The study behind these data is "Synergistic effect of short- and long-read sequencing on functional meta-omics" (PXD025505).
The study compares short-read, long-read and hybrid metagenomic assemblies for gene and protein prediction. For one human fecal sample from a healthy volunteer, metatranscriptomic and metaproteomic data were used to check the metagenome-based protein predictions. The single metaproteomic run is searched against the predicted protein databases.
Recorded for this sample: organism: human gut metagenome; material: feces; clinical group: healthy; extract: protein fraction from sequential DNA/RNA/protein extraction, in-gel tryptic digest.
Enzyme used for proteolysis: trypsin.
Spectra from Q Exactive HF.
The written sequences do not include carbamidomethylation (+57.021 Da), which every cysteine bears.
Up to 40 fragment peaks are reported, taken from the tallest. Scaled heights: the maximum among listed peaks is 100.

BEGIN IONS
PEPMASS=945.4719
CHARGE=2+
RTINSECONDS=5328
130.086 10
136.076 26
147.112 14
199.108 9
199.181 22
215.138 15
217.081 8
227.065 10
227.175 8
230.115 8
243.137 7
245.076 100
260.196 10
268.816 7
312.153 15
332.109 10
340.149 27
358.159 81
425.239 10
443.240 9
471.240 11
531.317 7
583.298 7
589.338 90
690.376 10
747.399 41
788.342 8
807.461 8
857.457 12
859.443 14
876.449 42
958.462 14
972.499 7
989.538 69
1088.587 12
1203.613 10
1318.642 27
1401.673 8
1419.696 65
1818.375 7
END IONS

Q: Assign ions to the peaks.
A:
- 147.112: y1 +K
- 260.196: y2 +L
- 589.338: y5 +PTM
- 690.376: y6 +T
- 747.399: y7 +G
- 876.449: y8 +E
- 989.538: y9 +L
- 1088.587: y10 +V
- 1203.613: y11 +D
- 1318.642: y12 +D
- 1419.696: y13 +T
- 245.076: b2 +ED
- 358.159: b3 +L
- 471.240: b4 +I
- 130.086: y1-NH3
- 972.499: y9-NH3
- 1401.673: y13-H2O
- 227.065: b2-H2O
- 340.149: b3-H2O
- 217.081: a2
- 199.108: int. TP
- 199.181: int. LI-CO
- 215.138: int. IT
- 227.175: int. LI
- 332.109: int. TDD

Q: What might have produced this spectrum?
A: {"EDLITDDVLEGTPTMLK": "99%"}

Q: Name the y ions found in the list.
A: y1, y2, y5, y6, y7, y8, y9, y10, y11, y12 and y13.

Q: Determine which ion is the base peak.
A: It is b2 at m/z 245.076: the first 2 residues (ED), charge 1+.

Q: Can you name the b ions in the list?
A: b2, b3 and b4.

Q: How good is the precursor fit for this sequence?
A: Against the calculated m/z of 945.4743, the error is -2.5 ppm.